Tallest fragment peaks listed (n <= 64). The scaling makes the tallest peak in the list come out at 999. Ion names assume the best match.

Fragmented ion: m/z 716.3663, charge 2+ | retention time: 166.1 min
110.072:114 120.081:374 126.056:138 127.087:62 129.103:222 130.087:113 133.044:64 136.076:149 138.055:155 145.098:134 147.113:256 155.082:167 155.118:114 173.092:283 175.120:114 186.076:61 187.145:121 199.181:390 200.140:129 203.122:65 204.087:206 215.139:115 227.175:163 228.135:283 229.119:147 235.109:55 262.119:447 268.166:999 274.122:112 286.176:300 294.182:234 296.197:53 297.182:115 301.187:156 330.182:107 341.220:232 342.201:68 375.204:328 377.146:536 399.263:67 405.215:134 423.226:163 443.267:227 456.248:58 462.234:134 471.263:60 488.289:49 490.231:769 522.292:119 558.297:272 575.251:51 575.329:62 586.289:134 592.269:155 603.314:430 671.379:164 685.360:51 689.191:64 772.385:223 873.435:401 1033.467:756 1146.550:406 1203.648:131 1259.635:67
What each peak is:
| m/z | ion |
|---|---|
| 147.113 | y1 |
| 294.182 | y2 |
| 423.226 | y3 |
| 522.292 | y4 |
| 685.360 | y5 |
| 772.385 | y6 |
| 873.435 | y7 |
| 1033.467 | y8 |
| 1146.550 | y9 |
| 1259.635 | y10 |
| 173.092 | b2 |
| 286.176 | b3 |
| 399.263 | b4 |
| 129.103 | y1-H2O |
| 130.087 | y1-NH3 |
| 405.215 | y3-H2O |
| 155.082 | b2-H2O |
| 268.166 | b3-H2O |
| 145.098 | a2 |
| 187.145 | int. TI-CO |
| 199.181 | int. IL-CO |
| 215.139 | int. TI |
| 227.175 | int. IL |
| 229.119 | int. VQ[Deamidated] |
| 274.122 | int. LC[Carbamidomethyl] |
| 120.081 | imm F |
| 133.044 | imm C(cam) |
| 136.076 | imm Y |
Proposed peptide: ATILC[Carbamidomethyl]TSYVQ[Deamidated]FK [99%]
Mods: carbamidomethylation on C5 and deamidation on Q10 | Backbone bonds with an ion: 10 of 11 | Source protein: Replication protein A 14 kDa subunit (RPA3, P35244) | Protein's organism: Homo sapiens | Precursor neutral mass: 1430.718 Da | Order not shown by the fragments: A1-T2

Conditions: The sample comes from Homo sapiens. Recorded for this sample: strain: HEK293T; material: cells; method: Q Exactive, data-dependent MS/MS. Proteins were subjected to digestion with trypsin. Frag. method: HCD.